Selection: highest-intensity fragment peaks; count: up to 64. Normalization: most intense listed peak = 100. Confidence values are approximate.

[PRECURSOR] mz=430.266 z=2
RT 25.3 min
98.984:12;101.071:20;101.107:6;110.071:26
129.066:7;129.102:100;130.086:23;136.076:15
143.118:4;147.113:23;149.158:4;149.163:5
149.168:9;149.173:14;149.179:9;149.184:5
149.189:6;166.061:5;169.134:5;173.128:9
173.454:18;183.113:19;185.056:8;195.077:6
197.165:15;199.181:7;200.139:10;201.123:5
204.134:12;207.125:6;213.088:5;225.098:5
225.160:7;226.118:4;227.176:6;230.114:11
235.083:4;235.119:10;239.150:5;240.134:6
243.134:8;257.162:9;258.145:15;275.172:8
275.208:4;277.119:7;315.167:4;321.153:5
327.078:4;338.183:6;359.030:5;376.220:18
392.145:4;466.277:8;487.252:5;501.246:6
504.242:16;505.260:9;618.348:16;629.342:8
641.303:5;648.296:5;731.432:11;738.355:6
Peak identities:
ion	m/z
immonium Q	101.071
a1	101.107
y1-H2O	129.102
y1-NH3	130.086
y1	147.113
b2-NH3	225.160
y2-H2O	257.162
y2-NH3	258.145
y2	275.172
y3	376.220
y4-H2O	487.252
y4	505.260
y5	618.348
y6	731.432
Interpretation: KLIETQK
Chance of being right: 0.99
Elemental formula: C38H70N10O12 | Bonds covered: 6 of 6 | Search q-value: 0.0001 | Protein: von Willebrand factor type A domain protein (HMPREF0397_0202, D5RAG7) | Taxon: Fusobacterium nucleatum | Measured neutral mass: 858.517 Da

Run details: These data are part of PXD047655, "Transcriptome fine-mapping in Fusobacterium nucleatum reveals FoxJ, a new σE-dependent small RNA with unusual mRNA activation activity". Source organism: Fusobacterium nucleatum subsp. nucleatum ATCC 23726. Gel band excision with in-gel trypsin digestion, or reduction/alkylation, acetone precipitation, Lys-C/trypsin digestion of total protein; nanoLC-MS/MS on Orbitrap Fusion ETD with EASY-nLC 1000; MaxQuant label-free quantification. Sample details: strain: ATCC 23726; material: cells; genome: NZ_CP028109.1. The protease here was trypsin. The mass spectrometer used was Orbitrap Fusion, with HCD as the fragmentation method.